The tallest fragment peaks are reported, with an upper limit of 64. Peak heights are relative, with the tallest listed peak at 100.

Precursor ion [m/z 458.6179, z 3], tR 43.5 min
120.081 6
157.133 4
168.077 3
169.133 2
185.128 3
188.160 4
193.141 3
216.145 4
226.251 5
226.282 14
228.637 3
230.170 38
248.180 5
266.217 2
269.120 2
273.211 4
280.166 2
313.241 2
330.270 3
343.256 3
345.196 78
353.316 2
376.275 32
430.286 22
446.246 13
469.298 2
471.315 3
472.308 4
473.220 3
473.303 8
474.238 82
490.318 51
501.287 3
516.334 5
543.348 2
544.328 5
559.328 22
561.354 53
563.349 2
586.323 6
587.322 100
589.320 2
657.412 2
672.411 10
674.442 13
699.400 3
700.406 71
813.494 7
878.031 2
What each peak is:
mz,ion
157.133,LA-28 internal
185.128,LA internal
230.170,whole tag
345.196,b1
376.275,y1
446.246,a2
469.298,EILL internal
472.308,y2-18
474.238,b2
490.318,y2
544.328,y3-17
559.328,a3
561.354,y3
587.322,b3
657.412,y4-17
672.411,a4
674.442,y4
700.406,b4
813.494,b5
ID: (+229.16)-DEILLANK(+229.16)
ID confidence: 99%
Modifications: a TMT 6/10/11-plex tag on the N-terminus and a TMT 6/10/11-plex tag on K8
Theoretical neutral mass: 1372.8332 Da
Mass error: -0.9 ppm
Intensity explained: 82%
Organism: Homo sapiens
Observed mass: 1372.832 Da
Residues the ladder does not order: none

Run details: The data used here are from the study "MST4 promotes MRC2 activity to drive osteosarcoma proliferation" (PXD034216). Sample source (organism): Homo sapiens. Recorded for this sample: strain: SaOS-2; material: osteosarcoma cells; tmt mix: MST4 overexpression and empty vector control, three replicates each. Proteins were proteolysed with trypsin. Note that the data were acquired on Orbitrap Fusion with HCD fragmentation.